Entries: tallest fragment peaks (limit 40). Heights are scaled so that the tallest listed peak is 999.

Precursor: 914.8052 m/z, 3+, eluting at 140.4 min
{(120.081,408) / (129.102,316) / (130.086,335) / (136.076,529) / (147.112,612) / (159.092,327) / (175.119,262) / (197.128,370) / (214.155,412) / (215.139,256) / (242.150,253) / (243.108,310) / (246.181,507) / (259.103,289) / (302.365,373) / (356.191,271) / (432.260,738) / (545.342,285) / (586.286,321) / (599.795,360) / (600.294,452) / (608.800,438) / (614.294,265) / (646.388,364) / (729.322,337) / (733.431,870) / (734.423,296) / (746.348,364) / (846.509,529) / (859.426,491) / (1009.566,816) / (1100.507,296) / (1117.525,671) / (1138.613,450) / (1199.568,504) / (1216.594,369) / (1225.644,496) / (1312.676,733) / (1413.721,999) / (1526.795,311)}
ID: QINQFDLSGNVITSSEYLSTLWVK, very high
PTMs: none
Monoisotopic mass: 2741.3912 Da
Intensity explained: 87%
Cleavages seen: 18 of 23
Precursor neutral mass: 2741.394 Da
Order not shown by the fragments: Q1-I2, Q4-D6, S8-N10
Labelled peaks: 120.081 -> immonium F, 129.102 -> y1-H2O, 130.086 -> y1-NH3, 136.076 -> immonium Y, 147.112 -> y1, 159.092 -> immonium W, 197.128 -> internal-IT-H2O, 214.155 -> a2, 215.139 -> internal-IT, 242.150 -> b2, 243.108 -> internal-NQ, 246.181 -> y2, 259.103 -> internal-SGN, 356.191 -> b3, 432.260 -> y3, 545.342 -> y4, 614.294 -> b5-NH3, 646.388 -> y5, 729.322 -> b6-NH3, 733.431 -> y6, 734.423 -> y6 iso1, 746.348 -> b6, 846.509 -> y7, 859.426 -> b7, 1009.566 -> y8, 1100.507 -> b10-NH3, 1117.525 -> b10, 1138.613 -> y9, 1199.568 -> b11-NH3, 1216.594 -> b11, 1225.644 -> y10, 1312.676 -> y11, 1413.721 -> y12, 1526.795 -> y13

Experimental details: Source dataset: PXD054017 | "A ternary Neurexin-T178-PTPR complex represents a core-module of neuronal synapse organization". Species in the dataset: Mus musculus and Rattus norvegicus. Conditions of this sample: material: brain membrane fraction; treatment: none (input membranes); method: Q Exactive HF-X, HCD top25. Proteins were proteolysed with trypsin. Tandem mass spectra were obtained by HCD.